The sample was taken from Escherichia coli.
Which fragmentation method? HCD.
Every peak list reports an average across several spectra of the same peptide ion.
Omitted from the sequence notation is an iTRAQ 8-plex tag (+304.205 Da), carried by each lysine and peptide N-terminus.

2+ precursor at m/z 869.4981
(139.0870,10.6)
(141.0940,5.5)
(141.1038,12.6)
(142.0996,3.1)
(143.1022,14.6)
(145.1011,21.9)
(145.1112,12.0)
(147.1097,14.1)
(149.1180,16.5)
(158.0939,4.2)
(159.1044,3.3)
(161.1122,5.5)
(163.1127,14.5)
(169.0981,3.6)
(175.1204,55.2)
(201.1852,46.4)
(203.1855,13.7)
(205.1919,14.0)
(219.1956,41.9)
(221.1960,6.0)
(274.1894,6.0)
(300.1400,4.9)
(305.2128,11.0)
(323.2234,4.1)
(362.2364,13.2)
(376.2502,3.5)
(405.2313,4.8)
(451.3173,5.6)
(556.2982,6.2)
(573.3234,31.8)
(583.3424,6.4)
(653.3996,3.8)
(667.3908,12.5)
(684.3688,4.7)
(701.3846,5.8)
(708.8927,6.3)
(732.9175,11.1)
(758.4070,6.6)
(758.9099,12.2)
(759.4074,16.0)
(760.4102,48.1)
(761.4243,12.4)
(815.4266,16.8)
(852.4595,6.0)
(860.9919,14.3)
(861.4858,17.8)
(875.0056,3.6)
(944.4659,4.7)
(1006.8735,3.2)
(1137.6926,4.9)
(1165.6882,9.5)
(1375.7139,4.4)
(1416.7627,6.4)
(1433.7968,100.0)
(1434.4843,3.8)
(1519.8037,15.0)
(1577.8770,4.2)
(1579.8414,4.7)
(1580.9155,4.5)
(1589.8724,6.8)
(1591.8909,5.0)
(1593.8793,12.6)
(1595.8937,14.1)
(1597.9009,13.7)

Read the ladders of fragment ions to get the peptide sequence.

Neutral mass 1736.982 Da (precursor m/z 869.4981, 2+).

y series read C-terminus first; origin at water plus a proton (19.018):
y1 175.1204: +156.1026 = R
y2 274.1894: +99.0690 = V
y3 405.2313: +131.0419 = M
y5 573.3234: +168.0921 = a gap, perhaps A + P
y6 701.3846: +128.0612 = Q
y7 815.4266: +114.0420 = N
y8 944.4659: +129.0393 = E
Step from the final y ion to the whole peptide (MH+): 793.52 = a gap, perhaps G + K(+304.21), after taking off the terminal +304.21

b series, read from the N-terminus, beginning at a proton (1.007):
b1 362.2364: +361.2291 = G with the terminal +304.21
b(n) 1165.6882: +803.4518 = a gap, left open

Across the two ladders, b 362.2364 to the complement of y 944.4659: 432.29 = K(+304.21)

Combined: GKENQ<168.0921>MVR. These steps give only the mass of each gap.

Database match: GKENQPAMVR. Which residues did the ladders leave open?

168.0921 = PA (calculated 168.090)
Its calculated mass is 1736.982 Da, and the precursor gives 1736.982.

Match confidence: 0.99
Assigned peaks: 158.0939 y1-NH3, 175.1204 y1, 274.1894 y2, 300.1400 PAM internal, 305.2128 cleaved tag, 362.2364 b1, 405.2313 y3, 556.2982 y5-NH3, 573.3234 y5, 583.3424 b5^2+, 667.3908 b7^2+, 701.3846 y6, 732.9175 b8^2+, 815.4266 y7, 860.9919 prec-NH3^2+, 861.4858 prec-NH3^2+ iso1, 944.4659 y8, 1137.6926 a5, 1165.6882 b5